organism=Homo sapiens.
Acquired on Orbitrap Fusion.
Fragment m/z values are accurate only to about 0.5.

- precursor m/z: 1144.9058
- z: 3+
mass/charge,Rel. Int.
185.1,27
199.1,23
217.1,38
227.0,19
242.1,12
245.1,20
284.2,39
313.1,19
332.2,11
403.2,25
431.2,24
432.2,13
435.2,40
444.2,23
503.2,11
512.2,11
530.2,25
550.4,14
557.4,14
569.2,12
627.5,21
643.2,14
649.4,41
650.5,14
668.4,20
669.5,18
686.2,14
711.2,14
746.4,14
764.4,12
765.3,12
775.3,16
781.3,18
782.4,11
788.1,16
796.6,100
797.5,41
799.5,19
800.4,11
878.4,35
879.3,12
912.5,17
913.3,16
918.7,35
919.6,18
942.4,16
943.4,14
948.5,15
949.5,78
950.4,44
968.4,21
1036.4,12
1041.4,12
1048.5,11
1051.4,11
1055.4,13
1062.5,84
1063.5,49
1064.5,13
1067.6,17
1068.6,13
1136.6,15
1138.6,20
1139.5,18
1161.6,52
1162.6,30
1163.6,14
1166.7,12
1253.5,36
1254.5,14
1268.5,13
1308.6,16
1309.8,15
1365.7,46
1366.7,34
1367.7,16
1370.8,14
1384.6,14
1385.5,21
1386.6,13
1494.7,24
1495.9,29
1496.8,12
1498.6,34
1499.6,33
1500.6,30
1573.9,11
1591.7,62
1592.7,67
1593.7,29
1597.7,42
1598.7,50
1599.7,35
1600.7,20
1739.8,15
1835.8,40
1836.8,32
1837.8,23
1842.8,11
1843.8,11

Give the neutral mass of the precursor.
Result 3431.696 Da; calc: (m/z − 1.00728) × 3.

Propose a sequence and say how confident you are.
TTQLIEMLHADMNVPFPEGFVIANDVDNK[Label:13C(6)15N(2)]R[Label:13C(6)15N(4)] 99%

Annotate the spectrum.
y1 (185.1); b3-H2O (313.1); y3 (435.2); b4 (444.2); b5 (557.4); b11^2 (627.5); y5 (649.4); y5 M+1 (650.5); b6-H2O (668.4); b6 (686.2); y6 (764.4); y14^2 (796.6); b14^2 (799.5); y7 (878.4); y7 M+1 (879.3); b16-H2O^2 or b8-H2O (912.5); y16^2 (918.7); y8 (949.5); y8 M+1 (950.4); y9 (1062.5); y9 M+1 (1063.5); b9 (1067.6); b9 M+1 (1068.6); b20^2 (1136.6); b10 (1138.6); b10 M+1 (1139.5); y10 (1161.6); y10 M+1 (1162.6); b11 (1253.5); b11 M+1 (1254.5); y11 (1308.6); y11 M+1 (1309.8); y12 (1365.7); y12 M+1 (1366.7); b12 (1384.6); y13 (1494.7); b13 (1498.6); b13 M+1 (1499.6); y14 (1591.7); y14 M+1 (1592.7); b14 (1597.7); b14 M+1 (1598.7); y16 (1835.8); y16 M+1 (1836.8)

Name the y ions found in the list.
y1, y3, y5, y6, y7, y8, y9, y10, y11, y12, y13, y14 and y16.

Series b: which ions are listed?
b4, b5, b6, b9, b10, b11, b12, b13, b14 and b20.

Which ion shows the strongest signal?
The peak at m/z 796.6 is y14^2: the last 14 residues (PEGFVIANDVDNKR), charge 2+.